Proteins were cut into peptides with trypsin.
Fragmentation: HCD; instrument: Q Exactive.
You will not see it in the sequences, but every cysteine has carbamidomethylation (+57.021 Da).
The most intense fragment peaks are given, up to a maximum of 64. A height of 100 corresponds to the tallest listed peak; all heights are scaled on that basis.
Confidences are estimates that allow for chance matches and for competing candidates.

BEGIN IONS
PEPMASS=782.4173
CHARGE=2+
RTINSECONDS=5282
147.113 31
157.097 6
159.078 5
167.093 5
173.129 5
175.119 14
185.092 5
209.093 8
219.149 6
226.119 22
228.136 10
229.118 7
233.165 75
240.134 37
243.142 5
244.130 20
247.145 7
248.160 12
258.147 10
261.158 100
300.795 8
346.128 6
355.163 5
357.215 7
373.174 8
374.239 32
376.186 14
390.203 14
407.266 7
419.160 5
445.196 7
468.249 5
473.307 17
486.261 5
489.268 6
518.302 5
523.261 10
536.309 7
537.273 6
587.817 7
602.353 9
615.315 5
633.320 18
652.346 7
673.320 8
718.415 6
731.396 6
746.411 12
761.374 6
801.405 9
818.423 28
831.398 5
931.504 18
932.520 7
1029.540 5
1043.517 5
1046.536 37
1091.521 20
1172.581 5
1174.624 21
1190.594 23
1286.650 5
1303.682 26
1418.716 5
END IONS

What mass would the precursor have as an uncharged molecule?
1562.820 Da [(m/z − 1.00728) × 2].

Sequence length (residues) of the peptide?
Residue count: 13.

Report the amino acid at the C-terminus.
Lysine, i.e. K.

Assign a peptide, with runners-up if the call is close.
#1 FLEKDISEEVLNK 99%

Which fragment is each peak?
261.16 [b2] | 233.17 [a2] | 1046.54 [y9] | 240.13 [EK-H2O internal] | 374.24 [y3] | 147.11 [y1] | 818.42 [y7] | 1303.68 [b11] | 1190.59 [b10] | 1174.62 [y10] | 244.13 [y2-NH3] | 1091.52 [b9] | 931.50 [y8] | 633.32 [b5] | 473.31 [y4] | 390.20 [b3] | 746.41 [b6] | 228.14 [LN internal] | 258.15 [EK internal] | 602.35 [y5] | 801.41 [y7-NH3] | 373.17 [EKD internal] | 445.20 [DISE internal] | 229.12 [DI internal] | 587.82 [y10++] | 652.35 [b11++] | 357.22 [y3-NH3] | 718.42 [a6] | 731.40 [y6] | 355.16 [EKD-H2O internal] | 1286.65 [b11-NH3] | 518.30 [b4] | 615.32 [b5-H2O] | 1172.58 [b10-H2O]

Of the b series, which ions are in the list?
b2, b3, b4, b5, b6, b9, b10 and b11.